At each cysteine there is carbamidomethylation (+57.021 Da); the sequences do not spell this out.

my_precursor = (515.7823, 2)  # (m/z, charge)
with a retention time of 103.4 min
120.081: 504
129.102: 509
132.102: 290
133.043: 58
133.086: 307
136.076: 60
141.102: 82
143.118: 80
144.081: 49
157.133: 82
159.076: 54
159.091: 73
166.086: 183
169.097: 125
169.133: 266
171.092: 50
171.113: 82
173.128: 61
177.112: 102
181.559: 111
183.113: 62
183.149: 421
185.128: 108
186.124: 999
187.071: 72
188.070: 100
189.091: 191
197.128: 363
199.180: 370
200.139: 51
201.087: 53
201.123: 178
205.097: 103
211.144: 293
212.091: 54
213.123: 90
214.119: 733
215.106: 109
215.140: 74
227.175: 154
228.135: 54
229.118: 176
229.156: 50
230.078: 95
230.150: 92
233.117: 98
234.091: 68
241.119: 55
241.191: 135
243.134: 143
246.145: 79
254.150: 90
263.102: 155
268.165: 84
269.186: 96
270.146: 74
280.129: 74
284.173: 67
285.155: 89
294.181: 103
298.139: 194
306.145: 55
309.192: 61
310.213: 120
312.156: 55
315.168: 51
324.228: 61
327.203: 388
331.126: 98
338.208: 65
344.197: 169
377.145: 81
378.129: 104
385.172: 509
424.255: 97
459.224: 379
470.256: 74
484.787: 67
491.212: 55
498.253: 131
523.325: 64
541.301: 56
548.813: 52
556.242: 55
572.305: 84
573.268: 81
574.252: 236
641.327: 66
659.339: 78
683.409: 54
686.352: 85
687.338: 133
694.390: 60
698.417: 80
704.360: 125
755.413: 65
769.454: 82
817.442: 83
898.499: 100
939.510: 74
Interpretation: NVLPVFDNL
Estimated confidence: high
PTMs: none
Mass error: +0.5 ppm
Matched intensity: 34%
Bonds covered: 6 of 8
Source protein: Cathepsin D (CTSD, P07339)
Position in protein: 210-218
Measured neutral mass: 1029.550 Da
Interpreted peaks:
120.081 immonium F
132.102 y1
186.124 a2
214.119 b2
228.135 y2-H2O
229.118 y2-NH3
246.145 y2
309.192 b3-H2O
310.213 int VLP
327.203 b3
344.197 int PVF
377.145 int FDN
424.255 b4
459.224 int PVFD
491.212 y4-NH3
523.325 b5
573.268 int PVFDN
686.352 y6-H2O
687.338 y6-NH3
704.360 y6
817.442 y7
898.499 y8-H2O

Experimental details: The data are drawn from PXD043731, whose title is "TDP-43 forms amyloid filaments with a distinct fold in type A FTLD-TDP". Organism: Homo sapiens. Enzymatic digestion was performed using chymotrypsin. Instrument: Orbitrap Eclipse (fragmentation by HCD).